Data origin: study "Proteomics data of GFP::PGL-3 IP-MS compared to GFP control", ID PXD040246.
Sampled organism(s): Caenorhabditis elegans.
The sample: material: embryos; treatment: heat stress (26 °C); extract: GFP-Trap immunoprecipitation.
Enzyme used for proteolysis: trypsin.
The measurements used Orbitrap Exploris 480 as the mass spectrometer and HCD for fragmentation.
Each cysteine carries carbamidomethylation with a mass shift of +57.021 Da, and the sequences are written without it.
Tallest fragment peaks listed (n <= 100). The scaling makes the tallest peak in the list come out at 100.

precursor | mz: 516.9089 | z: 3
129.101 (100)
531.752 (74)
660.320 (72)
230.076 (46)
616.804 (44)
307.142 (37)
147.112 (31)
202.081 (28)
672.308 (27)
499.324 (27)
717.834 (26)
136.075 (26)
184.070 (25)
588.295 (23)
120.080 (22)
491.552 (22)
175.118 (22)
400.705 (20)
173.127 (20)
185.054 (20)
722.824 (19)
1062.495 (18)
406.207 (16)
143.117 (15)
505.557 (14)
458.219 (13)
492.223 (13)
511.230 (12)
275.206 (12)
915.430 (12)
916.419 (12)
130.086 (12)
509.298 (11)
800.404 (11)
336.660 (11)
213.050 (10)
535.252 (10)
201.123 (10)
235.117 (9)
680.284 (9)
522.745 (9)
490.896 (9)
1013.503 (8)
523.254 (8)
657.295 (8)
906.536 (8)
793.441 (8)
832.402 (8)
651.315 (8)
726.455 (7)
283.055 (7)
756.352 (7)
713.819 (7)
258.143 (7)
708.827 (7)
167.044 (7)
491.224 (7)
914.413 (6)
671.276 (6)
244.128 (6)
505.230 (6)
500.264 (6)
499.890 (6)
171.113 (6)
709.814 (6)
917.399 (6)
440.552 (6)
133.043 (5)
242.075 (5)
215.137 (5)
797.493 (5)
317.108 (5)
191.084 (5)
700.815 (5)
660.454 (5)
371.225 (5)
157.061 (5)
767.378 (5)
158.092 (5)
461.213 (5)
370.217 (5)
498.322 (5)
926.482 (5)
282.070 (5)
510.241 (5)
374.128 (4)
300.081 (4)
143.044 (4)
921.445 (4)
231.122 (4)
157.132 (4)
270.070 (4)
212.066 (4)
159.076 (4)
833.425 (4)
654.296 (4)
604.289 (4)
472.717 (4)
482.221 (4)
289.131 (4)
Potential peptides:
1. NDSGIFDKHEVCK, very high
Monoisotopic mass: 1547.7038 Da
Cleavages seen: 12 of 12
Source protein: Eukaryotic translation initiation factor 3 subunit C (eif-3.C, O02328)
Position in protein: 469-481
Protein's organism: Caenorhabditis elegans
Residues the ladder does not order: none
Explained peaks: y1 147.112 | y2 307.142 | y3 406.207 | y4 535.252 | y5 672.308 | y5^2+ 336.660 | y6 800.404 | y6^2+ 400.705 | y7 915.430 | y7^2+ 458.219 | y8 1062.495 | y8^2+ 531.752 | y9^2+ 588.295 | y10^2+ 616.804 | y11^2+ 660.320 | y11^3+ 440.552 | y12^2+ 717.834 | b2 230.076 | b3 317.108 | b4 374.128 | y1-18 129.101 | y1-17 130.086 | y2-18 289.131 | y5-18 654.296 | y8-18^2+ 522.745 | y11-18^2+ 651.315 | y12-18^2+ 708.827 | b2-18 212.066 | b2-17 213.050 | b3-17 300.081 | a2 202.081 | prec-17^3+ 511.230 | internal-GI-28 143.117 | internal-GI 171.113 | internal-DK 244.128 | internal-SGI 258.143 | immonium F 120.080 | immonium C(cam) 133.043